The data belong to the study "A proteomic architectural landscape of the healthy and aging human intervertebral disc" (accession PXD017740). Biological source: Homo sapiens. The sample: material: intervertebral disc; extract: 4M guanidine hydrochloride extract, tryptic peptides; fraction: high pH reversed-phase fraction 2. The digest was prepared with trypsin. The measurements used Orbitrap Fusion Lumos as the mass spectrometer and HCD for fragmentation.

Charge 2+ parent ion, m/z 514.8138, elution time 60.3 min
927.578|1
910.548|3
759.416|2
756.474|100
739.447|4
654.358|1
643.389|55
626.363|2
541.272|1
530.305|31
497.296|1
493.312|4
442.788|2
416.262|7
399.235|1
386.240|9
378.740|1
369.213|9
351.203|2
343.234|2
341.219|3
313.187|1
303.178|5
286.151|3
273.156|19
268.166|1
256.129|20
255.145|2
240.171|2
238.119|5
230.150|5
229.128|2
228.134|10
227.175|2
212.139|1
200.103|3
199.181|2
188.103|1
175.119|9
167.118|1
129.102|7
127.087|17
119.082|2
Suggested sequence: TK[+43.0058]LLNLQR
Match confidence: 85%
Modifications: carbamylation on K2
Chemical formula: C44H81N15O13
Monoisotopic mass: 1027.6138 Da
Assignments: 175.119 y1, 303.178 y2, 416.262 y3, 530.305 y4, 643.389 y5, 756.474 y6, 378.740 y6^2, 927.578 y7, 273.156 b2, 386.240 b3, 286.151 y2-NH3, 399.235 y3-NH3, 626.363 y5-NH3, 739.447 y6-NH3, 910.548 y7-NH3, 255.145 b2-H2O, 256.129 b2-NH3, 369.213 b3-NH3, 199.181 internal-LL-CO, 227.175 internal-LL, 228.134 internal-LN, 341.219 internal-LLN